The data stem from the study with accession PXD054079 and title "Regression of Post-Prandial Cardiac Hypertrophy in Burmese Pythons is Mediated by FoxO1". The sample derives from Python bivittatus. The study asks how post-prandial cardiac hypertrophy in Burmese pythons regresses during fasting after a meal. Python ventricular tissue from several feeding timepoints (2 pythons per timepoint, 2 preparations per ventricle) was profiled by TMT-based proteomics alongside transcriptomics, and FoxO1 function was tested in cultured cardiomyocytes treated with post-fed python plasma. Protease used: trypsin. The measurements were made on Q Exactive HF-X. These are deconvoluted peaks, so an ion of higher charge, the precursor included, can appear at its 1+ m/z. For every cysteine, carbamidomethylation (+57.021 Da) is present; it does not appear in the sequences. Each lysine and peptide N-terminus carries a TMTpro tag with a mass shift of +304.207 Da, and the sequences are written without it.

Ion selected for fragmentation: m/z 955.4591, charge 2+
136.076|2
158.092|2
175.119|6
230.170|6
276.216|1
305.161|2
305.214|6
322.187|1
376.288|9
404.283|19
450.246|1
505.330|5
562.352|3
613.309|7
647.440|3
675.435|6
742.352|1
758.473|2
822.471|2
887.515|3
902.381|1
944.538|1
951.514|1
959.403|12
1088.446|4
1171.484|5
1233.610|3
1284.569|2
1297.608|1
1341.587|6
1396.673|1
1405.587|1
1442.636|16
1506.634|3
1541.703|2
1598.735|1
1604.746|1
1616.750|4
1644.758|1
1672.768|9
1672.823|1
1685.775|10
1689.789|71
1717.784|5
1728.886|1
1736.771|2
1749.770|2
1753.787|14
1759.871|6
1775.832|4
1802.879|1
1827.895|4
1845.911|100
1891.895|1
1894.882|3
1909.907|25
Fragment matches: 136.076 = imm Y | 158.092 = y1-NH3 | 175.119 = y1 | 305.161 = y2-NH3 | 305.214 = whole tag | 322.187 = y2 | 376.288 = a1 | 404.283 = b1 | 450.246 = y3 | 505.330 = b2 | 562.352 = b3 | 613.309 = y4 | 647.440 = a4 | 675.435 = b4 | 742.352 = y5 | 758.473 = b5-CH4SO | 822.471 = b5 | 887.515 = b6-CH4SO | 902.381 = y6 | 944.538 = b7-CH4SO | 951.514 = b6 | 959.403 = y7 | 1088.446 = y8 | 1171.484 = y9-CH4SO | 1233.610 = b9-CH4SO | 1284.569 = y10-CH4SO | 1297.608 = b9 | 1341.587 = y11-CH4SO | 1396.673 = b10-CH4SO | 1405.587 = y11 | 1442.636 = y12-CH4SO | 1506.634 = y12 | 1717.784 = b12-H2O | 1909.907 = parent
Leading candidate: VTGLM[Oxidation]EGCEYQFR
Conf.: confident, 99%
Next best: -
PTMs: oxidation on M5; Calculated monoisotopic mass: 1908.9035 Da; Matched intensity: 40%; Species: Python bivittatus; Residues the ladder does not order: none